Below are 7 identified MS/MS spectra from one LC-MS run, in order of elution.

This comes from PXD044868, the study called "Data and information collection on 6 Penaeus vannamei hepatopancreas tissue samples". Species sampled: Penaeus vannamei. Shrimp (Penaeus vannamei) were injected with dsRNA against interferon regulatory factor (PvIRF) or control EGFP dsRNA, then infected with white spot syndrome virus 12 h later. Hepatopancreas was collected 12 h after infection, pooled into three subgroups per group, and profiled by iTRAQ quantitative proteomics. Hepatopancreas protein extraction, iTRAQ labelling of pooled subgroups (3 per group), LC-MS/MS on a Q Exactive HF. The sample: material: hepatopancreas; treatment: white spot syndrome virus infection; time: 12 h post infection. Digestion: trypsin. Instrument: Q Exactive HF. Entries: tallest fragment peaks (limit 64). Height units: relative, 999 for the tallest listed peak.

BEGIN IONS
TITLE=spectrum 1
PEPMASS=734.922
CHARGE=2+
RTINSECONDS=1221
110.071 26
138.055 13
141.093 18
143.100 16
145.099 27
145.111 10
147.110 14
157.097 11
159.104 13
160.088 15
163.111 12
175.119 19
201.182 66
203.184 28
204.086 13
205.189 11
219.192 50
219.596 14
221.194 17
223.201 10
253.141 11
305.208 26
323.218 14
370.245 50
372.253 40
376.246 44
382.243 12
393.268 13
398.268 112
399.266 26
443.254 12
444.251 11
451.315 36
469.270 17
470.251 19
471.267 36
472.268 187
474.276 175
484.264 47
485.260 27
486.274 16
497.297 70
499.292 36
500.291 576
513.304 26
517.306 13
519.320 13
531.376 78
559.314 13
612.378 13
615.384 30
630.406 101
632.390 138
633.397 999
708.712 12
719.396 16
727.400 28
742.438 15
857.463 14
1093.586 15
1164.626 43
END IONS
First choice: (itraq8)-AHVDYQK(itraq8), probability 0.90
Taxon: Penaeus vannamei
Annotation: imm H (110.071), intact tag (305.208), b1 (376.246), y1 (451.315), y5-NH3(2+) (470.251), b2 (513.304), b3 (612.378), b4 (727.400), y3 (742.438), y4 (857.463), y6 (1093.586)

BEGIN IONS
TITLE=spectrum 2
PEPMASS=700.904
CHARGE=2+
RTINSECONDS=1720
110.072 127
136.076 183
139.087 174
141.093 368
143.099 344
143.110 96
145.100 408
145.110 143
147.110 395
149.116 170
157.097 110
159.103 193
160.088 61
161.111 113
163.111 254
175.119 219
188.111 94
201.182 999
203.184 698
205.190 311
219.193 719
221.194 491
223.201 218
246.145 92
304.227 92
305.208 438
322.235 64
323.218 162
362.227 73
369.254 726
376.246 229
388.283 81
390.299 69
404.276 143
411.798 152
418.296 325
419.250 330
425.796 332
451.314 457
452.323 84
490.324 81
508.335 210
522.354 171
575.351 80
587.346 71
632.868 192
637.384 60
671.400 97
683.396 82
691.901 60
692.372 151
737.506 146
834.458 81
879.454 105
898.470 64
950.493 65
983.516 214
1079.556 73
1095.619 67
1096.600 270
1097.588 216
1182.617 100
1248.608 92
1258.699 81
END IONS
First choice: (itraq8)-LTNMDAK(itraq8), probability 0.90
Taxon: Penaeus vannamei
Annotation: a1 (390.299), b1 (418.296), y1 (451.314), y2 (522.354), y3 (637.384), precursor-H2O(2+) (691.901), b5 (879.454), b6 (950.493), y6 (983.516)

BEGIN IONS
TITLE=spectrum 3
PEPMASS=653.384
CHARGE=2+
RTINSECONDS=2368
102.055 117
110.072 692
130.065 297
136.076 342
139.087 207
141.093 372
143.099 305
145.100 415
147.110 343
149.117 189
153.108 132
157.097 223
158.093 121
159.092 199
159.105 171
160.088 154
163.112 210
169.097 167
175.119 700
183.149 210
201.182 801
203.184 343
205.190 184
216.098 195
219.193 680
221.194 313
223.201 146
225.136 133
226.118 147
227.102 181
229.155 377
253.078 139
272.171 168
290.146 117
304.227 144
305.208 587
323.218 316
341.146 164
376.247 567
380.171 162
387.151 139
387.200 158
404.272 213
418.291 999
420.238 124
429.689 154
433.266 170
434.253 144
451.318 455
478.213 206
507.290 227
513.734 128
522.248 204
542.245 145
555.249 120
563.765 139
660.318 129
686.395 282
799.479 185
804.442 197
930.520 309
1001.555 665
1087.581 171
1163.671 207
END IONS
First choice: (itraq8)-AMIGIVAGGGR, probability 0.90
Annotation: y1-NH3 (158.093), y1 (175.119), b1 (376.247), b2 (507.290), y8 (686.395), y9 (799.479), y10 (930.520)

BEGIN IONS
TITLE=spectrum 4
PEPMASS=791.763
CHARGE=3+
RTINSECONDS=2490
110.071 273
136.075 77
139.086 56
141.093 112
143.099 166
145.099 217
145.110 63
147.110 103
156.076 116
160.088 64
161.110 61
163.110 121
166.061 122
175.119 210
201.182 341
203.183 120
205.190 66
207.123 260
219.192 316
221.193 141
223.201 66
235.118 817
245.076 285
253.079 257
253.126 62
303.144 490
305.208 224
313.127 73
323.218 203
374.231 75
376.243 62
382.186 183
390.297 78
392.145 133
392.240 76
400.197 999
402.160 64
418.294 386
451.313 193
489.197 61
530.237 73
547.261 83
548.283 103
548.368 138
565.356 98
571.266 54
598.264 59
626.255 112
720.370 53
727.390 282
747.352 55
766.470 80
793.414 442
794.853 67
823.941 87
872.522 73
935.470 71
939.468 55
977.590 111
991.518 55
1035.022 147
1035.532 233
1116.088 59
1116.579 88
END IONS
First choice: (itraq8)-SLGFGVAVQDRPDAPMPVGR, probability 0.90
Taxon: Penaeus vannamei
Annotation: y1 (175.119), b1 (392.240), y10(2+) (548.283), y7 (727.390), b13(2+) (823.941), y9 (939.468), y19(2+) (991.518)

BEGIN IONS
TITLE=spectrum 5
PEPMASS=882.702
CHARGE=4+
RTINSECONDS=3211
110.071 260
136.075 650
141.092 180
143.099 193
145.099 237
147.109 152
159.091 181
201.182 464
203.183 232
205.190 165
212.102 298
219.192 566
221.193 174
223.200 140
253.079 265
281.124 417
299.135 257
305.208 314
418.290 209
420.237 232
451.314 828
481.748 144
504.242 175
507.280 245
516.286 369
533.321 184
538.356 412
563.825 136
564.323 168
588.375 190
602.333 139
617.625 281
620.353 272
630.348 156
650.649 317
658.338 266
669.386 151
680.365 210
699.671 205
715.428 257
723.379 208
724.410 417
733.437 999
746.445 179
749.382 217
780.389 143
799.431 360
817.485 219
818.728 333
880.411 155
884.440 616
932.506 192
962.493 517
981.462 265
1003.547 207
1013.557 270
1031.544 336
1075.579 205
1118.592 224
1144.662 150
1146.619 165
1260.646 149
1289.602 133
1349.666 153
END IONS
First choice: (itraq8)-DISLPNSLVVDYDTQTLC(cam)WADAGTHK(itraq8), probability 0.90
Taxon: Penaeus vannamei
Annotation: imm H (110.071), imm Y (136.075), imm W (159.091), int(PNS-H2O) (281.124), int(PNS) (299.135), b1 (420.237), y1 (451.314), b2 (533.321), y2 (588.375), b3 (620.353), b4-H2O (715.428), b4 (733.437), y4 (746.445), y5 (817.485), y6 (932.506), y7 (1003.547), b7-H2O (1013.557), b8 (1144.662), y9 (1349.666)

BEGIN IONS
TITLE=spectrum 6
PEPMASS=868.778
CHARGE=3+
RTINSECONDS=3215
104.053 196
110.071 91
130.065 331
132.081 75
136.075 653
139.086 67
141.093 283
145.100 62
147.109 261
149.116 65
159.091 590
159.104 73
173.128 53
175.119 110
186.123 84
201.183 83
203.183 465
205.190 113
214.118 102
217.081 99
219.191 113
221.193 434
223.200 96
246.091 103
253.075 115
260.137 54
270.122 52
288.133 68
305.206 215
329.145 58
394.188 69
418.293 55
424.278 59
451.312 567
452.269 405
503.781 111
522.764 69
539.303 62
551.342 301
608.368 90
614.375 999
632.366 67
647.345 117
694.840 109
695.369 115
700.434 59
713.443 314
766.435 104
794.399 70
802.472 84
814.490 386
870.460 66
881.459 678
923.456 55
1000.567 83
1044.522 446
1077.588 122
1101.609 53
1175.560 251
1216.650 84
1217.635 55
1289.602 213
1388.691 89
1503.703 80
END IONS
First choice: (itraq8)-AAANLGFGAIYAQEEFGGTGLSR, probability 0.90
Taxon: Penaeus vannamei
Annotation: imm Y (136.075), y1 (175.119), b4 (632.366), y7 (647.345), b6 (802.472), y9 (923.456), b9 (1077.588)

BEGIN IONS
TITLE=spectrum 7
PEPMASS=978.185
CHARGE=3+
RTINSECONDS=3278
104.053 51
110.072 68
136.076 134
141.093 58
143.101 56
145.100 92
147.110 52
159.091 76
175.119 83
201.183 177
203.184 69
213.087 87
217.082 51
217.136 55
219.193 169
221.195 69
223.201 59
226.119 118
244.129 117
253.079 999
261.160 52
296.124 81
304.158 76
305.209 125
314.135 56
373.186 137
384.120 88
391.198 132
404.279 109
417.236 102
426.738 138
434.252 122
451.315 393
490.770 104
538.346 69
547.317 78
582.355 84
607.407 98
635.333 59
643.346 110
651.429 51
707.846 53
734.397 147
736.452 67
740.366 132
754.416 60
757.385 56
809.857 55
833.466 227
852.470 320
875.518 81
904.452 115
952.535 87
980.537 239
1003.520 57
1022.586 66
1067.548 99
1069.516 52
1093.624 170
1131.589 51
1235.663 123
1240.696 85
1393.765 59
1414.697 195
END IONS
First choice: (itraq8)-ESNVVFLFVNPDTVDSEEGVK(itraq8), probability 0.99
Taxon: Penaeus vannamei
Annotation: int(PDT-H2O) (296.124), int(PDT) (314.135), b1 (434.252), y1 (451.315), y3 (607.407), b3 (635.333), b4 (734.397), y4 (736.452), y11(2+) (740.366), b5 (833.466), y6 (952.535), b6 (980.537), y7 (1067.548), b7 (1093.624), b8 (1240.696)